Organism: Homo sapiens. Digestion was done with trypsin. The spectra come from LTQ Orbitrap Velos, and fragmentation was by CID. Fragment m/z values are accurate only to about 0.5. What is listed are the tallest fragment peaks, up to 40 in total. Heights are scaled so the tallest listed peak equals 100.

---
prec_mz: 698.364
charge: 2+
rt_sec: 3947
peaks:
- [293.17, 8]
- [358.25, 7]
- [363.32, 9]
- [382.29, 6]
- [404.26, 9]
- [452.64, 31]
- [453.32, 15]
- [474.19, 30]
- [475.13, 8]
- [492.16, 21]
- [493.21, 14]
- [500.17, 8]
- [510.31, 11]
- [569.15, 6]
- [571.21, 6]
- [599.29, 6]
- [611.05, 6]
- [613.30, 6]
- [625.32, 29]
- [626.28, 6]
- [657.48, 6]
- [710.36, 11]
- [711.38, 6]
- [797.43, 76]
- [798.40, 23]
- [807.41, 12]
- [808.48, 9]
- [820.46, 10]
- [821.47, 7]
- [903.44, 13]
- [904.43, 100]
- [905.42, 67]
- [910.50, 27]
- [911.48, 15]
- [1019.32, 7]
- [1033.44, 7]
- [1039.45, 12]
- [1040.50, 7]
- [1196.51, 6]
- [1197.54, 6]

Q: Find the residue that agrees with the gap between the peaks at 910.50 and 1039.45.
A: The peaks are 128.95 apart, matching glutamate (E) with residue mass 129.04.

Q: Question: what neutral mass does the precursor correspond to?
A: Using (m/z − 1.00728) × 2, the mass is 1394.713 Da.

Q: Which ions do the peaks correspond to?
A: 382.29 = y3, 510.31 = y4, 625.32 = y5, 797.43 = y7, 910.50 = y8, 1039.45 = y9, 599.29 = b6, 571.21 = a6, 626.28 = y5 isotope, 798.40 = y7 isotope, 911.48 = y8 isotope, 1040.50 = y9 isotope

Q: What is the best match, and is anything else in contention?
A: VGAEELTADQNLK[Label:13C(6)15N(2)]
Probability: 99%

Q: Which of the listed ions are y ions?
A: y3, y4, y5, y7, y8 and y9.

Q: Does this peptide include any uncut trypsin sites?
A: No missed sites.

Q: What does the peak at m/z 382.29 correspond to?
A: Ion: y3. m/z: 382.29. Corresponds to the last 3 residues (NLK), charge 1+.

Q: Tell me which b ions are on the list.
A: b6.